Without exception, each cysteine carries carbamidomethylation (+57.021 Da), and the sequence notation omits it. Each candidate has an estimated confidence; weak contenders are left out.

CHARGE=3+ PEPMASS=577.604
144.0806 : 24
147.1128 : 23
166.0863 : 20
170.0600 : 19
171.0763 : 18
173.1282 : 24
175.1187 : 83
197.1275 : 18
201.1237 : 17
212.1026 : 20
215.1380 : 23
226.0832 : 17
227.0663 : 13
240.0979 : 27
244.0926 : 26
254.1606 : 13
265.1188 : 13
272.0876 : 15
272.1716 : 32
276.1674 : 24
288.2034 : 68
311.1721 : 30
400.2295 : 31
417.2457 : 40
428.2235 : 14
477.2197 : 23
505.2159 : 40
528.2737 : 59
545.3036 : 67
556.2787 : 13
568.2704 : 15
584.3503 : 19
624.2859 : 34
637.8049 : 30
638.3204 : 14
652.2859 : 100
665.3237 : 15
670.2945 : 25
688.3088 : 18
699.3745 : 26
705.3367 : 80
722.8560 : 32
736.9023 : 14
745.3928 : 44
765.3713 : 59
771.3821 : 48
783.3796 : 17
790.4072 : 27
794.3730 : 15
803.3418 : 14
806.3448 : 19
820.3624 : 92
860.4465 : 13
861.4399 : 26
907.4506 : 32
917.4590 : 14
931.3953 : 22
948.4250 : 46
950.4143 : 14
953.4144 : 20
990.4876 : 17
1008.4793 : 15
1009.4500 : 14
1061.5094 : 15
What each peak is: 175.12 (y1 +R); 288.20 (y2 +L); 417.25 (y3 +E); 545.30 (y4 +Q); 705.34 (y5 +C); 820.36 (y6 +D); 948.43 (y7 +Q); 1061.51 (y8 +L); 670.29 (b5); 783.38 (b6 +L); 528.27 (y4-NH3); 688.31 (y5-NH3); 803.34 (y6-NH3); 931.40 (y7-NH3); 240.10 (b2-H2O); 505.22 (b4-H2O); 652.29 (b5-H2O); 765.37 (b6-H2O); 244.09 (QD internal)
Leading candidate: EQQHFLQDCQELR [very high, 99%]
Formula: C72H111N23O25S; Calculated monoisotopic mass: 1729.7842 Da; Matched intensity: 48%; Bond coverage: 8 of 12; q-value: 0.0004; Species: Mus musculus; Precursor neutral mass: 1729.790 Da

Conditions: Organism of origin: Mus musculus. Experimental condition: strain: C57; material: sensorimotor cortex homogenate; treatment: monomeric alpha-synuclein (control); time: 3 months post-injection; extract: phosphopeptide enrichment (PolyMAC). The digest was prepared with trypsin. Run on Orbitrap Fusion Lumos, fragmented with HCD.